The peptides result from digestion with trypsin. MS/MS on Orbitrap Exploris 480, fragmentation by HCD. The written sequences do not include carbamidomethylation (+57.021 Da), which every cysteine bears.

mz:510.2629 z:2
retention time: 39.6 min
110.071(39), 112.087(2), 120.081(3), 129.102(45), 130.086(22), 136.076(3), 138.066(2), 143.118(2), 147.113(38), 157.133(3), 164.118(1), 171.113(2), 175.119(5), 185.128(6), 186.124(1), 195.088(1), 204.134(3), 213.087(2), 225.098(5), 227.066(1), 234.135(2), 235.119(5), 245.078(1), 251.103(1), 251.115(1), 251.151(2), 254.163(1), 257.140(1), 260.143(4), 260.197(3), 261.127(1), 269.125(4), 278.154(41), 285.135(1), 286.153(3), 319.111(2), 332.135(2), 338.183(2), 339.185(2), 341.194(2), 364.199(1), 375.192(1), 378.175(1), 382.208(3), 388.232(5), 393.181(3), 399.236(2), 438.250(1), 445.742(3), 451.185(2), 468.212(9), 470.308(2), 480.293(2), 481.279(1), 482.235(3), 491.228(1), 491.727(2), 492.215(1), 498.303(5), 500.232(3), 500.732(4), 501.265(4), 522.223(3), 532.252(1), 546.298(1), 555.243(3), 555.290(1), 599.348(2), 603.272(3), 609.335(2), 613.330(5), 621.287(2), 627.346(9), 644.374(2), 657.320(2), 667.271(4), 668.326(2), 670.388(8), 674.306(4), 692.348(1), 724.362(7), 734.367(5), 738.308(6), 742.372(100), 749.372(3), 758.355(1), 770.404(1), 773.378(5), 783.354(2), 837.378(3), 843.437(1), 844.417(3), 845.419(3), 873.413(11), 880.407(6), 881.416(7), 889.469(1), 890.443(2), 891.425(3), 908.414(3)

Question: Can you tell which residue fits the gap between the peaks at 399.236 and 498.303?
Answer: Gap of 99.067 observed, consistent with residue mass 99.068 for valine (V).

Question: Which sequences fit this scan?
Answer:
1. ERLVEDMK 0.99

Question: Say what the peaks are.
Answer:
112.087 → R-NH3 immonium
129.102 → y1-H2O+
130.086 → y1-NH3+
147.113 → y1+
227.066 → int. ED-H2O
245.078 → int. ED
260.143 → y2-H2O+
261.127 → y2-NH3+
269.125 → b2-NH3+
278.154 → y2+
286.153 → b2+
382.208 → b3-NH3+
393.181 → y3+
399.236 → b3+
445.742 → y7++
470.308 → a4+
480.293 → b4-H2O+
481.279 → b4-NH3+
498.303 → b4+
522.223 → y4+
599.348 → a5+
609.335 → b5-H2O+
621.287 → y5+
627.346 → b5+
724.362 → b6-H2O+
742.372 → b6+
845.419 → a7+
873.413 → b7+
Likely also present: IAVASEM[Oxidation]ER [z=2] - y1+ 175.119, b2+ 185.128, y5+ 667.271, y6+ 738.308, y7+ 837.378, y8+ 908.414